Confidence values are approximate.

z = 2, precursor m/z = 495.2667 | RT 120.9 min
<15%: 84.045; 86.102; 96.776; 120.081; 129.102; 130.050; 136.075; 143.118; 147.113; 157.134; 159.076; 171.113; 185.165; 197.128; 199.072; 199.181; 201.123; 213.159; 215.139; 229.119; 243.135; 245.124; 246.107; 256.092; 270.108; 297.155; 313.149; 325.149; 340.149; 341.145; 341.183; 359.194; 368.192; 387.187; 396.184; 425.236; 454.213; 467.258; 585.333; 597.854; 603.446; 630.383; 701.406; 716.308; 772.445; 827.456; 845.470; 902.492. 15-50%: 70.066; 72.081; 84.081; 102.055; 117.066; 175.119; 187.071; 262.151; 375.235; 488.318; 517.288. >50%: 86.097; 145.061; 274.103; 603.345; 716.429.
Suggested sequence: SGEIDLLSR, probability 0.99
Modified residues: none | Molecular formula: C41H72N12O16 | Mass error: -0.1 ppm | Bond coverage: 8 of 8 | Residues whose order the peaks leave open: none
Peak identities:
immonium E-H2O: 84.05
immonium L/I: 86.10
immonium E: 102.06
a2: 117.07
b2: 145.06
int. GE-CO: 159.08
y1: 175.12
int. GE: 187.07
int. LS: 201.12
int. EI-CO: 215.14
int. ID: 229.12
int. EI: 243.14
y2-NH3: 245.12
a3: 246.11
b3-H2O: 256.09
y2: 262.15
b3: 274.10
a4: 359.19
y3: 375.24
b4: 387.19
y4: 488.32
y5-H2O: 585.33
y5: 603.35
y6: 716.43
y7-H2O: 827.46
y7: 845.47
y8: 902.49

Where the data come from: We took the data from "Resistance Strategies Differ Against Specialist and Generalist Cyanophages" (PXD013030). Enzyme: trypsin. Mass spectrometer Q Exactive, fragmentation HCD.